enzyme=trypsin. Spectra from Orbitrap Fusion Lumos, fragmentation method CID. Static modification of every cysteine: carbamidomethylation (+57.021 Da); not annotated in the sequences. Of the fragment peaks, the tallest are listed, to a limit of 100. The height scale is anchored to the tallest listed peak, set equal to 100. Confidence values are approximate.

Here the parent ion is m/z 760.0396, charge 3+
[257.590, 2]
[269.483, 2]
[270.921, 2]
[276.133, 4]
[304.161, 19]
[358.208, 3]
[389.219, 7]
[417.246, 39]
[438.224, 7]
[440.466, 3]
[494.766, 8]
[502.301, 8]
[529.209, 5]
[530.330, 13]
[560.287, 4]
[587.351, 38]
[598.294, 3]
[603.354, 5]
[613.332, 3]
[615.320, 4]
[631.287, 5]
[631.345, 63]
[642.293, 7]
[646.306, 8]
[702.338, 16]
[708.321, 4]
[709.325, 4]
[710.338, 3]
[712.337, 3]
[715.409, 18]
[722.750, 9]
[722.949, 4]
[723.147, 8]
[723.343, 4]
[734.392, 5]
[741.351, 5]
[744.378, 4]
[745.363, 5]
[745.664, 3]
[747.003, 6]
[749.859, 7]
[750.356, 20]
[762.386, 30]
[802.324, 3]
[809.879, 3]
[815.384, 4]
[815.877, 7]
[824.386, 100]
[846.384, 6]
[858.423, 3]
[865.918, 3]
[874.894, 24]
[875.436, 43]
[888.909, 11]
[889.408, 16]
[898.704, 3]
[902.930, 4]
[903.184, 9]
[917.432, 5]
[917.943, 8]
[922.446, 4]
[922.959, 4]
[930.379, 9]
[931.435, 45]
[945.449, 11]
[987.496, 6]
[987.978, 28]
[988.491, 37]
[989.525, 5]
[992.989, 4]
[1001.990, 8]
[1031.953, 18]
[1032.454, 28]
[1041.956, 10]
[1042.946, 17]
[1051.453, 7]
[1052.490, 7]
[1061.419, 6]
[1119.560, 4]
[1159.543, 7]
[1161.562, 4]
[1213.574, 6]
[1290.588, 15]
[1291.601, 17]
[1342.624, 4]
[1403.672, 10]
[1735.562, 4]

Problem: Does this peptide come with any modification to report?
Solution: No modifications to list.

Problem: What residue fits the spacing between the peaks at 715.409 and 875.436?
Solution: Here the gap is 160.027, a match for cysteine (C) with carbamidomethylation with its residue mass of 160.031.

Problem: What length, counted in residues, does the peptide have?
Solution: Residues: 19.

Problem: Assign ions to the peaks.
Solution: {"304.161": "y2 +ER", "417.246": "y3 +I", "530.330": "y4 +L", "587.351": "y5 +G", "715.409": "y6 +Q", "358.208": "y6²⁺", "875.436": "y7 +C", "438.224": "y7²⁺", "494.766": "y8²⁺ +L", "1119.560": "y9 +M", "560.287": "y9²⁺", "1291.601": "y11 +GD", "646.306": "y11²⁺", "710.338": "y12²⁺ +Q", "824.386": "y14²⁺ +MP", "888.909": "y15²⁺ +E", "945.449": "y16²⁺ +L", "1001.990": "y17²⁺ +L", "276.133": "b2 +FQ", "389.219": "b3 +L", "502.301": "b4 +L", "631.345": "b5 +E", "762.386": "b6 +M", "987.496": "b8 +PQ", "1159.543": "b10 +GD", "1290.588": "b11 +M", "1403.672": "b12 +L", "749.859": "y13-H2O²⁺", "750.356": "y13-NH3²⁺", "815.384": "y14-H2O²⁺", "815.877": "y14-NH3²⁺", "992.989": "y17-H2O²⁺", "613.332": "b5-H2O", "744.378": "b6-H2O", "745.363": "b6-NH3", "603.354": "a5", "734.392": "a6", "529.209": "int(PQGDM)", "642.293": "int(PQGDML)", "889.408": "y15²⁺ M+1"}

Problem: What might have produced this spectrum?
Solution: FQLLEMPQGDMLCQGLIER
Probability: 99%
Other candidates: nothing close

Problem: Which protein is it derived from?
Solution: Propionate kinase PduW (pduW, P74879, Salmonella typhimurium), residues 17 to 35; number of other genes with the same peptide: 6.

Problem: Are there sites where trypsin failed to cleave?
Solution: Missed cleavages: none.

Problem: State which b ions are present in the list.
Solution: b2, b3, b4, b5, b6, b8, b10, b11 and b12.